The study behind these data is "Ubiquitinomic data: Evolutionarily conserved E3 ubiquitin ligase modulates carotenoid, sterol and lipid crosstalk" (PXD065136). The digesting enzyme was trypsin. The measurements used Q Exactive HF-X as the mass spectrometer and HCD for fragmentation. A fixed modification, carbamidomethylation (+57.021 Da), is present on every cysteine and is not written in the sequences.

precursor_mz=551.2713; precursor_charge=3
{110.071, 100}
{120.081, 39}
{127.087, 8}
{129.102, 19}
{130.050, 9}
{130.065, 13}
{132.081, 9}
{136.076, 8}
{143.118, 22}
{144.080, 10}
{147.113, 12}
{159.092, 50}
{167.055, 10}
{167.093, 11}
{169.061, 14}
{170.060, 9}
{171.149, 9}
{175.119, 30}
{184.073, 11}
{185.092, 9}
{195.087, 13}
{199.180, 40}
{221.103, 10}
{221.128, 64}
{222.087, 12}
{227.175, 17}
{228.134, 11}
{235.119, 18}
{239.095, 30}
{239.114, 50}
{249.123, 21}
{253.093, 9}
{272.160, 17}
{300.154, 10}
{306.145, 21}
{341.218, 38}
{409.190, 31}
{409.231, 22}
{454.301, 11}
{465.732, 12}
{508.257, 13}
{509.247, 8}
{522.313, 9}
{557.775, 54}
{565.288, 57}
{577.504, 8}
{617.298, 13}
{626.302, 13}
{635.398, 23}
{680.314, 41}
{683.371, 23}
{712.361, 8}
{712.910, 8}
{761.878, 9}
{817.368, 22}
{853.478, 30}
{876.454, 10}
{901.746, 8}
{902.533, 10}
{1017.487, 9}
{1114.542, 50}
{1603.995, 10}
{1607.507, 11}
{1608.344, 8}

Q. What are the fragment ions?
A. 175.119 is y1 +R, 565.288 is y4 +GWF, 680.314 is y5 +D, 817.368 is y6 +H, 409.190 is y6++, 465.732 is y7++ +I, 1017.487 is y8 +S, 509.247 is y8++, 1114.542 is y9 +P, 557.775 is y9++, 626.302 is y10++ +H, 761.878 is y13++ +GLT, 508.257 is y13+++, 130.050 is b1 +[Acetyl]-S, 300.154 is b3 +GL, 169.061 is b2-H2O, 617.298 is b6-H2O, 272.160 is a3, 185.092 is internal-PS, 221.103 is internal-TH-H2O, 235.119 is internal-HP, 239.114 is internal-TH, 253.093 is internal-HD, 110.071 is imm(H), 120.081 is imm(F), 159.092 is imm(W)

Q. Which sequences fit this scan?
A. [Acetyl]-SGLTHPSIHDGWFR, very high, 99%